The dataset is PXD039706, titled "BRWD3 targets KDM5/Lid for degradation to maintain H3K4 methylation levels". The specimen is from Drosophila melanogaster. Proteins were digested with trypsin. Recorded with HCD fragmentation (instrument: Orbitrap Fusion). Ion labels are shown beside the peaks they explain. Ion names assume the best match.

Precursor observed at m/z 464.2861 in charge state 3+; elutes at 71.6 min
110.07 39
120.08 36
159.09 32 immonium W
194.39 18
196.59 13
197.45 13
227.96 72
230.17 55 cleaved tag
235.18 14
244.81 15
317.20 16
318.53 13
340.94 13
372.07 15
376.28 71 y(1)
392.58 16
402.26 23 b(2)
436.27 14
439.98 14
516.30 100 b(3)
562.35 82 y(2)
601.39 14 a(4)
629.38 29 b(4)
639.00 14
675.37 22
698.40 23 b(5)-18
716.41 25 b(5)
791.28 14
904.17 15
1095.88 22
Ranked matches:
- [TMT6plex]-TANLSLWK[TMT6plex], 99%
PTMs: a TMT 6/10/11-plex tag on the N-terminus and a TMT 6/10/11-plex tag on K8
Theoretical neutral mass: 1389.8386 Da
Precursor error: -1.5 ppm
Share of listed intensity explained: 53%
Cleavages seen: 6 of 7
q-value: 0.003
Protein: non-specific serine/threonine protein kinase (sti, M9PI41)
Measured neutral mass: 1389.836 Da
Residues whose order the peaks leave open: T1-A2